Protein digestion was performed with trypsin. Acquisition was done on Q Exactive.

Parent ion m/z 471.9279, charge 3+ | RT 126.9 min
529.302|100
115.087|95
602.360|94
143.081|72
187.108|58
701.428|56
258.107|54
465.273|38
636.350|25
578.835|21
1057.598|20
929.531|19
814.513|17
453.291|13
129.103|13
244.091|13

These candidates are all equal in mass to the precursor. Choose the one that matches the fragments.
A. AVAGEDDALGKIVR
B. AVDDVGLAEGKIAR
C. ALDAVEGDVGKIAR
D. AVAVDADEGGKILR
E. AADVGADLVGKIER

Chosen: E (AADVGADLVGKIER). b and y ions with a match: 0 for A, 0 for B, 0 for C, 0 for D and 11 for E.

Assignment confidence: very strong, 99%
Fragment annotation: y10 2+ 529.30, a2 115.09, y5 602.36, b2 143.08, y6 701.43, b3 258.11, y8 2+ 465.27, y12 2+ 636.35, y11 2+ 578.84, y10 1057.60, y8 929.53, y7 814.51, int GAD 244.09